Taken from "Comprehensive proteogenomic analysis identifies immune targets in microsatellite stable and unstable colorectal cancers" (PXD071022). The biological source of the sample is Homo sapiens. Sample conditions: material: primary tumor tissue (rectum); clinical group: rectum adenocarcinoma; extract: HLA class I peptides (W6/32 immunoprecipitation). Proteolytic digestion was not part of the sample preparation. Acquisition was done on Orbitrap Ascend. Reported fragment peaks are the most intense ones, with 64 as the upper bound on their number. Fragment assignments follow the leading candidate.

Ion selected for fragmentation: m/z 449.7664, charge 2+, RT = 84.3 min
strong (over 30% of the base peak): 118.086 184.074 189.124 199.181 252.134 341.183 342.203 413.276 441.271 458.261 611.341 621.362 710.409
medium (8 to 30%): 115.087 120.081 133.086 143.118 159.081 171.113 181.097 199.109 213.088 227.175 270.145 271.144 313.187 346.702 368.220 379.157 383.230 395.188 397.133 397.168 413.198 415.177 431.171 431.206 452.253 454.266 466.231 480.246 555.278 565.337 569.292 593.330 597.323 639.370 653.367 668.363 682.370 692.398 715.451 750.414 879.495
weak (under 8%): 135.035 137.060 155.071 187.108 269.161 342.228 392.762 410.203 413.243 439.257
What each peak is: y1 at 118.09 | y2-H2O at 171.11 | y2 at 189.12 | a2 at 199.18 | b2 at 227.18 | int PTA-H2O at 252.13 | int PTA at 270.15 | int PTAA at 341.18 | b3 at 342.20 | a4 at 413.28 | b4 at 441.27 | y5 at 458.26 | b6-H2O at 621.36 | b6 at 639.37 | b7-H2O at 692.40 | b7 at 710.41
Proposed peptide: LLDVPTAAV
Probability correct: 99%
Mods: none; Calculated mass: 897.5171 Da; Explained intensity: 51%; Bond coverage: 6 of 8; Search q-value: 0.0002; Species: Homo sapiens; Precursor neutral mass: 897.518 Da; Order not shown by the fragments: P5-T6